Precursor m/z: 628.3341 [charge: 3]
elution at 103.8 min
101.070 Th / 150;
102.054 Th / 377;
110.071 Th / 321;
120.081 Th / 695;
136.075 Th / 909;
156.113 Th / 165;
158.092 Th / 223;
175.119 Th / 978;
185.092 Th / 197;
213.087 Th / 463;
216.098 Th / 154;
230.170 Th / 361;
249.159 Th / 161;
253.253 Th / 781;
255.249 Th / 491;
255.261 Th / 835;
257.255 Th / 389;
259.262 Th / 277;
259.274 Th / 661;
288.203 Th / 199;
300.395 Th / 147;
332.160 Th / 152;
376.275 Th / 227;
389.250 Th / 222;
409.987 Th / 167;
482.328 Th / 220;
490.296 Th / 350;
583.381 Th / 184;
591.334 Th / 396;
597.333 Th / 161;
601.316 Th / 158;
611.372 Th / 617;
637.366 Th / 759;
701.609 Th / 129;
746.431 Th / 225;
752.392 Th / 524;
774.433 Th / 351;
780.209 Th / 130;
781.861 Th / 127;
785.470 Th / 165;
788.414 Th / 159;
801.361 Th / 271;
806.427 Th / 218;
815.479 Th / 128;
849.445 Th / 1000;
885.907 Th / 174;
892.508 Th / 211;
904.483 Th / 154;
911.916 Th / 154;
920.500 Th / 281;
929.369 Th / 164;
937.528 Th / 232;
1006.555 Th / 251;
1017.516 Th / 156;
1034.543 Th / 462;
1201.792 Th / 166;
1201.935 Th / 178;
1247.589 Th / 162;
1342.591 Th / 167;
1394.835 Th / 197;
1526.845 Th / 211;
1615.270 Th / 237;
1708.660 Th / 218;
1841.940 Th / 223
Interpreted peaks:
y1 175.119
y2 288.203
y3 389.250
y4 490.296
y5 637.366
y6 752.392
y7 849.445
b5 920.500
b6 1034.543
y1-NH3 158.092
b2-NH3 482.328
b3-NH3 611.372
b4-NH3 774.433
b6-NH3 1017.516
a5 892.508
a6 1006.555
immonium E 102.054
immonium F 120.081
immonium Y 136.075
tag ion 230.170
Top candidate: (tmt)-RLEYENPDFTTLR (0.99)
Modifications: a TMT 6/10/11-plex tag on the N-terminus | Monoisotopic mass: 1881.9788 Da | Mass error: +0.9 ppm | Matched intensity: 46% | Backbone bonds with an ion: 8 of 12 | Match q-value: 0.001 | Species: Mytilus galloprovincialis

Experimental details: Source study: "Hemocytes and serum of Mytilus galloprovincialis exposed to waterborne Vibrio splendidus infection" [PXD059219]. Sample source (organism): Mytilus galloprovincialis. Sample details: run type: fraction series; material: hemocytes; tmt mix: 5 control and 5 Vibrio splendidus infected pools; fraction: high pH fraction 4. Proteolysis was carried out with trypsin. Mass spectrometer used: LTQ Orbitrap Elite.